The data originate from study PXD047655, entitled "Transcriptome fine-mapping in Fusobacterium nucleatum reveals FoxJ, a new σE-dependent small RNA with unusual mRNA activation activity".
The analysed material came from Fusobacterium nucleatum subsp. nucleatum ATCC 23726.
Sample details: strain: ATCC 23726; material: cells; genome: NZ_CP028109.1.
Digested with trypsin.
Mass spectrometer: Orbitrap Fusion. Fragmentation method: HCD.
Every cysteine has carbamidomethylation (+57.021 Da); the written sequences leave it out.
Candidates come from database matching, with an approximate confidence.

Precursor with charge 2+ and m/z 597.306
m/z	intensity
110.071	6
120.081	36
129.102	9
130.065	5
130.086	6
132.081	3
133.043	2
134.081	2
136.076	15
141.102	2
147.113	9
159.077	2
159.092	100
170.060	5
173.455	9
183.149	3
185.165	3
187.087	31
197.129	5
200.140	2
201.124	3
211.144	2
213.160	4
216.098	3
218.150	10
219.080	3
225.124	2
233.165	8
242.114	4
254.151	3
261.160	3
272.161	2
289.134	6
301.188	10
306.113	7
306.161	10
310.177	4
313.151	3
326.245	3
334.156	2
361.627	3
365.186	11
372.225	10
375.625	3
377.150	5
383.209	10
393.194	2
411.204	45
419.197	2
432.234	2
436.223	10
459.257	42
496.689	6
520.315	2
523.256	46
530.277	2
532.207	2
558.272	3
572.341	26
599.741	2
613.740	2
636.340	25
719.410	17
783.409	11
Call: (-17.03)-QLWFISAM(+15.99)AK
Estimated probability: 99%
PTMs: cyclisation to pyroglutamate on the N-terminus and oxidation on M8; Calculated mass: 1192.5951 Da; Backbone bonds with an ion: 8 of 9; Protein match: Ferritin-like protein (HMPREF0397_0956, D5RCM1); Residues: 135-144; Order not fixed by the main ion series: Q1-L2
Fragment matches: 159.092 (imm. W) | 523.256 (y5) | 411.204 (b3) | 459.257 (y5-CH4SO) | 120.081 (imm. F) | 572.341 (y6-CH4SO) | 636.340 (y6) | 719.410 (y7-CH4SO) | 783.409 (y7) | 365.186 (y3) | 383.209 (a3) | 306.161 (internal WF-CO) | 218.150 (y2) | 436.223 (y4) | 372.225 (y4-CH4SO) | 301.188 (y3-CH4SO) | 147.113 (y1) | 129.102 (y1-H2O) | 233.165 (internal FI-CO) | 306.113 (internal SAM(+15.99)) | 130.086 (y1-NH3) | 197.129 (a2) | 377.150 (internal SAM(+15.99)A) | 219.080 (internal AM(+15.99)) | 201.124 (y2-NH3) | 558.272 (b4) | 261.160 (internal FI) | 254.151 (internal ISA-H2O) | 530.277 (a4) | 225.124 (b2) | 272.161 (internal ISA) | 419.197 (y4-NH3) | 334.156 (internal WF) | 159.077 (internal SA) | 393.194 (b3-H2O) | 200.140 (y2-H2O)